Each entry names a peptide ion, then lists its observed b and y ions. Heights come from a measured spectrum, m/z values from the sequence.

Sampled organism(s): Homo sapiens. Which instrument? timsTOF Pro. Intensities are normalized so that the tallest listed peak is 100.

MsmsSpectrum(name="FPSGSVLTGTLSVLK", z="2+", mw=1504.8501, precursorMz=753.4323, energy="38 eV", mass_to_charge=[245.128, 260.197, 332.160, 359.265, 389.182, 446.297, 476.214, 559.381, 575.282, 660.429, 688.366, 717.451, 818.498, 931.582, 947.483, 1030.651, 1060.567, 1117.683, 1147.599, 1174.704, 1261.736], I=[100, 62, 50, 58, 72, 43, 43, 45, 61, 55, 53, 79, 97, 10, 77, 74, 23, 55, 37, 39, 13], ann=["b2", "y2", "b3", "y3", "b4", "y4", "b5", "y5", "b6", "y6", "b7", "y7", "y8", "y9", "b10", "y10", "b11", "y11", "b12", "y12", "y13"])

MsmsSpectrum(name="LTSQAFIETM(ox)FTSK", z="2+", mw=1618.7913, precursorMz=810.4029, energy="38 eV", mass_to_charge=[215.139, 234.145, 335.193, 430.230, 482.261, 501.267, 629.296, 648.335, 761.419, 859.387, 972.471, 1119.539, 1138.545, 1190.576, 1405.667], I=[81, 50, 77, 97, 33, 64, 52, 42, 83, 11, 100, 49, 23, 42, 14], ann=["b2", "y2", "y3", "b4", "y4", "b5", "y5", "b6", "b7", "y7", "y8", "y9", "b10", "y10", "y12"])

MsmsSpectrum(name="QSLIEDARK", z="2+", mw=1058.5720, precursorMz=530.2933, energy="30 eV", mass_to_charge=[329.182, 374.251, 442.266, 489.278, 618.321, 731.405, 844.489, 913.474, 931.521], I=[9, 65, 9, 55, 100, 54, 20, 10, 22], ann=["b3", "y3", "b4", "y4", "y5", "y6", "y7", "b8", "y8"])

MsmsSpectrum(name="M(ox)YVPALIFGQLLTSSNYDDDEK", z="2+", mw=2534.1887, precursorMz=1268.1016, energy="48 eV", mass_to_charge=[311.106, 410.174, 621.236, 691.348, 804.432, 898.342, 951.501, 985.375, 1173.454, 1286.538, 1584.702], I=[82, 13, 88, 28, 36, 66, 100, 72, 46, 53, 14], ann=["b2", "b3", "y5", "b6", "b7", "y7", "b8", "y8", "y10", "y11", "y14"])

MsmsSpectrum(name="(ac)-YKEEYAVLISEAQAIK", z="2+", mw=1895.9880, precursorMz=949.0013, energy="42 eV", mass_to_charge=[260.197, 331.234, 334.176, 459.293, 463.219, 530.330, 592.261, 659.372, 746.404, 755.325, 826.362, 859.488, 925.430, 972.572, 1038.514, 1071.641, 1142.678, 1151.598, 1238.630, 1305.741, 1367.673, 1434.784, 1563.826], I=[21, 77, 59, 34, 100, 60, 79, 45, 62, 28, 56, 53, 50, 91, 27, 32, 23, 48, 48, 20, 10, 56, 37], ann=["y2", "y3", "b2", "y4", "b3", "y5", "b4", "y6", "y7", "b5", "b6", "y8", "b7", "y9", "b8", "y10", "y11", "b9", "b10", "y12", "b11", "y13", "y14"])

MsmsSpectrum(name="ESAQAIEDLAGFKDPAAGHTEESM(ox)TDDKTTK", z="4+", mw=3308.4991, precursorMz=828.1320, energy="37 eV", mass_to_charge=[288.119, 349.208, 477.303, 592.330, 600.299, 701.306, 707.357, 798.346, 917.910, 955.440, 975.423, 1113.005, 1171.515, 1178.040, 1300.557, 1401.605], I=[51, 48, 28, 100, 66, 69, 11, 13, 84, 50, 24, 70, 23, 12, 24, 30], ann=["b3", "y3", "y4", "y5", "b6", "y12++", "y6", "y14++", "y17++", "y8", "y18++", "y20++", "y10", "b23++", "y11", "y12"])